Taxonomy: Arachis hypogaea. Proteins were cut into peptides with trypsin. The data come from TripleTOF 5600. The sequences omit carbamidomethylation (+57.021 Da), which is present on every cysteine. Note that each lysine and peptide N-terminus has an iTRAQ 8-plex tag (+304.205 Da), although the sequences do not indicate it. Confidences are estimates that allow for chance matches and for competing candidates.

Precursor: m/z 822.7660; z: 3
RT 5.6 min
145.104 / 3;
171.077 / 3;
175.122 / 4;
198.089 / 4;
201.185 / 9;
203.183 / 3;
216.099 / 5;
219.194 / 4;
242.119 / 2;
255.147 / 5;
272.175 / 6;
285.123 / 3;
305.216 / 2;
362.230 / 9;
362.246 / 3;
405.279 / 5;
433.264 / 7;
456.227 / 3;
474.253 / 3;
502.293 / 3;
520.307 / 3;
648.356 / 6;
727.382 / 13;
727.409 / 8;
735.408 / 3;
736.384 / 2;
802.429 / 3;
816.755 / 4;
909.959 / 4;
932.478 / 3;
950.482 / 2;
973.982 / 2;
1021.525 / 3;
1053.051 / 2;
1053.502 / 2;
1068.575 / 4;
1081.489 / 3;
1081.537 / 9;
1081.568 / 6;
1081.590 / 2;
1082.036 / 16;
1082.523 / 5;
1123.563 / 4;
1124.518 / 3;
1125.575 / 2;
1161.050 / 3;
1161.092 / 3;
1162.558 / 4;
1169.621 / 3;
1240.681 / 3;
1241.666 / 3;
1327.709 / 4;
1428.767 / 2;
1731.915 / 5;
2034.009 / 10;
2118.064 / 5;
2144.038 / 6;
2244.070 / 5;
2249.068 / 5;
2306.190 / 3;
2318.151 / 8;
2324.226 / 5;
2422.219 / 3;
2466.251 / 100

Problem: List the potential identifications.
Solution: GASQSQSATSATTTRPGVMAPR
Estimated confidence: high
Could also be: none found

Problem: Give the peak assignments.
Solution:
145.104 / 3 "unassigned";
171.077 / 3 "unassigned";
175.122 / 4 "y1";
198.089 / 4 "unassigned";
201.185 / 9 "unassigned";
203.183 / 3 "unassigned";
216.099 / 5 "unassigned";
219.194 / 4 "unassigned";
242.119 / 2 "unassigned";
255.147 / 5 "y2-NH3";
272.175 / 6 "y2";
285.123 / 3 "unassigned";
305.216 / 2 "unassigned";
362.230 / 9 "b1";
362.246 / 3 "unassigned";
405.279 / 5 "a2";
433.264 / 7 "b2";
456.227 / 3 "int. PGVMA";
474.253 / 3 "y4";
502.293 / 3 "b3-H2O";
520.307 / 3 "b3";
648.356 / 6 "b4";
727.382 / 13 "y7";
727.409 / 8 "unassigned";
735.408 / 3 "b5";
736.384 / 2 "unassigned";
802.429 / 3 "y16++";
816.755 / 4 "precursor-H2O+++";
909.959 / 4 "y18++";
932.478 / 3 "b7-H2O";
950.482 / 2 "b7";
973.982 / 2 "y19++";
1021.525 / 3 "b8";
1053.051 / 2 "unassigned";
1053.502 / 2 "unassigned";
1068.575 / 4 "y10-NH3";
1081.489 / 3 "unassigned";
1081.537 / 9 "unassigned";
1081.568 / 6 "unassigned";
1081.590 / 2 "unassigned";
1082.036 / 16 "unassigned";
1082.523 / 5 "unassigned";
1123.563 / 4 "unassigned";
1124.518 / 3 "unassigned";
1125.575 / 2 "unassigned";
1161.050 / 3 "unassigned";
1161.092 / 3 "unassigned";
1162.558 / 4 "unassigned";
1169.621 / 3 "y11-NH3";
1240.681 / 3 "unassigned";
1241.666 / 3 "unassigned";
1327.709 / 4 "unassigned";
1428.767 / 2 "unassigned";
1731.915 / 5 "y17";
2034.009 / 10 "y20";
2118.064 / 5 "unassigned";
2144.038 / 6 "unassigned";
2244.070 / 5 "unassigned";
2249.068 / 5 "unassigned";
2306.190 / 3 "unassigned";
2318.151 / 8 "unassigned";
2324.226 / 5 "unassigned";
2422.219 / 3 "unassigned";
2466.251 / 100 "unassigned"